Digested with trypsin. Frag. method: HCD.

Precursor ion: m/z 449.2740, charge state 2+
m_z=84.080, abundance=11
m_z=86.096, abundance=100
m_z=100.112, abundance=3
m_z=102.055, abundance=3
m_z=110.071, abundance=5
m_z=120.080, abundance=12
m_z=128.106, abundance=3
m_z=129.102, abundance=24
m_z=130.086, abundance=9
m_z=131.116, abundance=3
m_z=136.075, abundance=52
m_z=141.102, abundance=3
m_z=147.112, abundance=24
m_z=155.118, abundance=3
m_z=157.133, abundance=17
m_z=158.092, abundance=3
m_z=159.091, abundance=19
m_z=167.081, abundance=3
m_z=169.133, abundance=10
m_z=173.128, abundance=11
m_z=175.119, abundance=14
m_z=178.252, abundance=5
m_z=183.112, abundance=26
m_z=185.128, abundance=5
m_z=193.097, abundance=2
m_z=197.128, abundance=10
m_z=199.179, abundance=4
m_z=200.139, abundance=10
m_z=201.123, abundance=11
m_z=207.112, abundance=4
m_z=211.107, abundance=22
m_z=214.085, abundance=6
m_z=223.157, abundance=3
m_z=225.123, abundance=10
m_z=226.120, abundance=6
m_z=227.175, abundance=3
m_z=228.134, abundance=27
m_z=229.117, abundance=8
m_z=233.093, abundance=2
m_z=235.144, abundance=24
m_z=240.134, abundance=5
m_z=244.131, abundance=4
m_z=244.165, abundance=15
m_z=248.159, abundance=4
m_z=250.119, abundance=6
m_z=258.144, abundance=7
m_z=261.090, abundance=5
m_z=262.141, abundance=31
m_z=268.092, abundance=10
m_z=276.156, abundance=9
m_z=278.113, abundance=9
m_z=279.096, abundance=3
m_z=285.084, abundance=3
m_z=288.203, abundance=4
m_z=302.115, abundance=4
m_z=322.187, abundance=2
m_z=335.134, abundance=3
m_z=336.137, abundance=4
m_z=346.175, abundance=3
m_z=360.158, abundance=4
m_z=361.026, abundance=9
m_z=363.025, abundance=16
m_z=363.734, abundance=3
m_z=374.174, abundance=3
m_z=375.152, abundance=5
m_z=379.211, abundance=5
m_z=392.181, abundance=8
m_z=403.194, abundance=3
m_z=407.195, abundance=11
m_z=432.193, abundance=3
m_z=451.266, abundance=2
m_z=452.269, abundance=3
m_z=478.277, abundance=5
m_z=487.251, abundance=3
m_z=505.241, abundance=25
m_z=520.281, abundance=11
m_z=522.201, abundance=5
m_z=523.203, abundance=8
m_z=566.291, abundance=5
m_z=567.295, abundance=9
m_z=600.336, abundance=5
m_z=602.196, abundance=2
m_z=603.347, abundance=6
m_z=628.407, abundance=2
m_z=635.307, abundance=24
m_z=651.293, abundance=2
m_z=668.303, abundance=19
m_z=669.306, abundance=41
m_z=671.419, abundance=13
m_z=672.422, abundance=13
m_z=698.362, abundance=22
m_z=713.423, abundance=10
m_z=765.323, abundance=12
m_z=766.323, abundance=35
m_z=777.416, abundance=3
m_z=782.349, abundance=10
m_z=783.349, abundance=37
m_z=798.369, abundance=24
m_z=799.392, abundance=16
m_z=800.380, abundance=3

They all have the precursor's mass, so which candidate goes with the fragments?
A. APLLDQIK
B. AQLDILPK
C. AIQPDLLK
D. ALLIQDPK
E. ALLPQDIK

Choice D, ALLIQDPK. In terms of matched b and y ions, the counts are 1 for A, 2 for B, 3 for C, 7 for D and 4 for E.

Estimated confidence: high, 98%
Ion assignments: immonium L/I 86.096 | y(1) 147.112 | y(1)-H2O 129.102 | a(2) 157.133 | y(2) 244.165 | immonium K-NH3 84.080 | y(6) 713.423 | y(1)-NH3 130.086 | y(5) 600.336 | b(2) 185.128 | y(4)(2+) 244.131 | y(4) 487.251
Probable second peptide in the scan: VTGYVGFR (2+), giving y(1) 175.119 | b(2) 201.123 | b(3) 258.144 | y(2) 322.187 | y(3) 379.211 | y(4) 478.277 | b(5) 520.281 | y(6) 698.362